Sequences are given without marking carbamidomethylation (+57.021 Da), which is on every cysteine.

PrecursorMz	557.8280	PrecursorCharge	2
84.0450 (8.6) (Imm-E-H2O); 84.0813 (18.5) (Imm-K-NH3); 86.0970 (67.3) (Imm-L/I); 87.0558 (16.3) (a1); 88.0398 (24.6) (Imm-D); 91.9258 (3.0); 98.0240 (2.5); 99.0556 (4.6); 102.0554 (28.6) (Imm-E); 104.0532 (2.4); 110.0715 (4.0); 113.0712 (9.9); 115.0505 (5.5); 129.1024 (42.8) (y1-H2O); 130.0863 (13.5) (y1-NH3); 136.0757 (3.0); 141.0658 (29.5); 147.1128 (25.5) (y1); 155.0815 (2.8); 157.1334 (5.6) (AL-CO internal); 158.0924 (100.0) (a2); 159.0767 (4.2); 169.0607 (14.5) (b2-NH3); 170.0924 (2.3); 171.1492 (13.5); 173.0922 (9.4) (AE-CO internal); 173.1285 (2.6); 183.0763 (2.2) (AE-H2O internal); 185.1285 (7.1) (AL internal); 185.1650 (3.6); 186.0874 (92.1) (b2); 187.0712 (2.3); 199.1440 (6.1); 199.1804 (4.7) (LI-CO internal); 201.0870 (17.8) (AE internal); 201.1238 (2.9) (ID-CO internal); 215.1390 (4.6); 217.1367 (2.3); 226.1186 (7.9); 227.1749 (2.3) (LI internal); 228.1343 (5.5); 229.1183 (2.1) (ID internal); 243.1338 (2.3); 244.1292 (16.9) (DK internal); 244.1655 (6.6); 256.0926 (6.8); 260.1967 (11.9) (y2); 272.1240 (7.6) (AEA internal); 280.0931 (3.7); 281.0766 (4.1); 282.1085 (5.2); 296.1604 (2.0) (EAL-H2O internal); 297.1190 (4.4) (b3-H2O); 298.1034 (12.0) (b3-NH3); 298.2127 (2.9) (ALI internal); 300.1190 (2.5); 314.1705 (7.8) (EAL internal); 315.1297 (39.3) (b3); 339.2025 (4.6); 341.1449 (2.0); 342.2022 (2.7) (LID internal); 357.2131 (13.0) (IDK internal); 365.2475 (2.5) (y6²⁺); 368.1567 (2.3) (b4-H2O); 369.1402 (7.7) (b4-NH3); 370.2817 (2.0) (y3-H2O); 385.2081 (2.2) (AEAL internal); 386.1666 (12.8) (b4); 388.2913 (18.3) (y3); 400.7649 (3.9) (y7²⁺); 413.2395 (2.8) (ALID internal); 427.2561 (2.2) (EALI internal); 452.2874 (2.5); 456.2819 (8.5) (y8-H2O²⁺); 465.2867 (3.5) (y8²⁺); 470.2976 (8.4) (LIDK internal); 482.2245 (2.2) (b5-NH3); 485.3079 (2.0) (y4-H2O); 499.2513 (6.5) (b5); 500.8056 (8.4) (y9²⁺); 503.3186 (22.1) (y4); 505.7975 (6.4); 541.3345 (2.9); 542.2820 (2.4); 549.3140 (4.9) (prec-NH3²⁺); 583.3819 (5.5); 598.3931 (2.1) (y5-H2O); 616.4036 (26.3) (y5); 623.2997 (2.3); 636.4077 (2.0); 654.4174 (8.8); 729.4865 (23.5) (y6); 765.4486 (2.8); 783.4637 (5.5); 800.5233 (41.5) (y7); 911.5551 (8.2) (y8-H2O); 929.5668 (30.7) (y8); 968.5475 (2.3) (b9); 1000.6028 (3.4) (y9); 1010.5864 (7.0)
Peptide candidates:
- NAEALIDKIK	very high, 99%
Monoisotopic mass: 1113.6394 Da
Precursor mass error: +1.9 ppm
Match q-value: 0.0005
Protein: Alkyl hydroperoxide reductase C (Cthe_1965, A3DGV4)
Species: Acetivibrio thermocellus
Observed mass: 1113.641 Da
Order not fixed by the main ion series: none

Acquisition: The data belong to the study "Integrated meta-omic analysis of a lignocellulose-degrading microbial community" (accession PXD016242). Conditions of this sample: organism: SEM1b microbial consortium (Ruminiclostridium thermocellum, Coprothermobacter proteolyticus, Methanothermobacter thermautotrophicus and others); material: cells from culture; medium: spruce cellulose medium; time: 13 h. enzyme=trypsin. Data were collected with HCD fragmentation on Q Exactive.